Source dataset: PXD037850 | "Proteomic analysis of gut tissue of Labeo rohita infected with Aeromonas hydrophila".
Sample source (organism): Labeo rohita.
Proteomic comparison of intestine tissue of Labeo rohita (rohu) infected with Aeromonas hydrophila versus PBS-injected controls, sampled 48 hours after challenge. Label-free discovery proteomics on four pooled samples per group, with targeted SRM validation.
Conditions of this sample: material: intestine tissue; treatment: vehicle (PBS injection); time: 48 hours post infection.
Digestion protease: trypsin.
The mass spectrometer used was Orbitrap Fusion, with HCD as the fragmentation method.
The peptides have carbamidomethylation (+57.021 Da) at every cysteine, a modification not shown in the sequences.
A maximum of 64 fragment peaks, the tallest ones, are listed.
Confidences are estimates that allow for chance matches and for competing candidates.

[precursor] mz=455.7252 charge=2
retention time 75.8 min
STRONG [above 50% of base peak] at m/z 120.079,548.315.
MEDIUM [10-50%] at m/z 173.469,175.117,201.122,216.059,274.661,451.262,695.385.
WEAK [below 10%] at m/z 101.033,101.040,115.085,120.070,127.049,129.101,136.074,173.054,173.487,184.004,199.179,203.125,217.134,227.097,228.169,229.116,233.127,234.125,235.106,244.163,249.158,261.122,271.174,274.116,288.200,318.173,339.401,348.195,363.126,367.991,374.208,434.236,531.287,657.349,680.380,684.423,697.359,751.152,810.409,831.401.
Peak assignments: 175.117 = y1, 288.200 = y2, 451.262 = y3, 548.315 = y4, 274.661 = y4(2+), 695.385 = y5, 348.195 = y5(2+), 810.409 = y6, 101.033 = b1, 216.059 = b2, 363.126 = b3, 271.174 = y2-17, 434.236 = y3-17, 531.287 = y4-17, 233.127 = internal-PY-28, 261.122 = internal-PY, 120.079 = imm F, 136.074 = imm Y
Candidate sequences:
1) [Carbamyl]-GDFPYIR (confidence 90%)
Mods: carbamylation on the N-terminus
Calculated mass: 909.4345 Da
Error: +1.5 ppm
Matched intensity: 68%
Backbone bonds with an ion: 6 of 6
Precursor neutral mass: 909.436 Da